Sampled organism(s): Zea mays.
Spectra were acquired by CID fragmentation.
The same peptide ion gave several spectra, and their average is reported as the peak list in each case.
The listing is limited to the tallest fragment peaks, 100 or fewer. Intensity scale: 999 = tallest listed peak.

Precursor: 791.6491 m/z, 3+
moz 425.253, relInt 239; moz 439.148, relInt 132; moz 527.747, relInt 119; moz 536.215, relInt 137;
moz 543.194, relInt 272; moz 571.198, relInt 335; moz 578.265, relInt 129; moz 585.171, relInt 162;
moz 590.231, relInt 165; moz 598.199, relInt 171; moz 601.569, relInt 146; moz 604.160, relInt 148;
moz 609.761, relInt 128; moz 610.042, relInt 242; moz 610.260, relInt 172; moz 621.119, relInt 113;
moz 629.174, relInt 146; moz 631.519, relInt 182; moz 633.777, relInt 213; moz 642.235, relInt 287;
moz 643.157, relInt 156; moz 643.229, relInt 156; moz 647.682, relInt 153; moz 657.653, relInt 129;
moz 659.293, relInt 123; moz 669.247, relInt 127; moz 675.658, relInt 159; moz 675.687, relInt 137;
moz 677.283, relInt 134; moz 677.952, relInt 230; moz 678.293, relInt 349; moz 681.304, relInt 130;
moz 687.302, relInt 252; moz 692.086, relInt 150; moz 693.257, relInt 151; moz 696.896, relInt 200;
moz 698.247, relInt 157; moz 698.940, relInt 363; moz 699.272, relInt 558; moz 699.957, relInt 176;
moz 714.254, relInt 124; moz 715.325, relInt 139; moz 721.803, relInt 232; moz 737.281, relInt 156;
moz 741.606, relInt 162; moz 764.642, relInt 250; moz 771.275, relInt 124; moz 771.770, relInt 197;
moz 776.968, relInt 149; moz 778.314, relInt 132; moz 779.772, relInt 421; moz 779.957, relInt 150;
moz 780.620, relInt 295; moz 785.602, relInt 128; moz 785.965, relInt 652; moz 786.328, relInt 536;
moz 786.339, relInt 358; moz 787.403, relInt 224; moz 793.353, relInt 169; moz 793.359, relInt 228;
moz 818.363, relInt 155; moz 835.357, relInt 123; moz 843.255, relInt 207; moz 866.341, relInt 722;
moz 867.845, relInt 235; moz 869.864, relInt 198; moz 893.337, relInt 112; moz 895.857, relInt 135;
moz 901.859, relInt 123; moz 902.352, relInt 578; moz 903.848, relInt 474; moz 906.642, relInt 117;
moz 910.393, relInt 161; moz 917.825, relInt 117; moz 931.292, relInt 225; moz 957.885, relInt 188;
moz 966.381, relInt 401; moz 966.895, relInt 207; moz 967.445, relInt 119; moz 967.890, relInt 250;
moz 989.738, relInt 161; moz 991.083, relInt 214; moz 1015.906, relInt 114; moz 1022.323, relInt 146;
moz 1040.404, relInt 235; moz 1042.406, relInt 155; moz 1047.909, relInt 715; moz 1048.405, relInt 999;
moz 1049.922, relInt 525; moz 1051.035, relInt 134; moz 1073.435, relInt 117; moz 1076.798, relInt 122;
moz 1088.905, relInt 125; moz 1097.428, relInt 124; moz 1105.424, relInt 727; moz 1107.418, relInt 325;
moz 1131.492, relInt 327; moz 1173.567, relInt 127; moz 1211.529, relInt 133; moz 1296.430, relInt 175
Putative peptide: YDYEAC(+57.02)ESHSANQMM(+15.99)DHLR
Estimated probability: 0.75
Other candidates: YDYEAC(+57.02)ESHSANQM(+15.99)MDHLR (0.20)
The fragments leave the site open.
Labelled peaks, assuming the first:
mz,ion
425.253,y3
543.194,a4
571.198,b4
609.761,y10^2
610.260,y10^2 iso1
642.235,b5
643.229,b5 iso1
678.293,y11^2
687.302,y5
698.940,y17^3
699.272,y17^3 iso1
714.254,b12^2
721.803,y12^2
737.281,y18^3
785.965,prec-NH3^3
786.339,y13^2
818.363,y6
866.341,y14^2
869.864,y15-CH4SO^2
893.337,y15-NH3^2
901.859,y15^2
931.292,b7
957.885,y16-NH3^2
966.381,y16^2
966.895,y16^2 iso1
1015.906,y17-CH4SO^2
1047.909,y17^2
1048.405,y17^2 iso1
1073.435,y18-CH4SO^2
1105.424,y18^2
1131.492,y9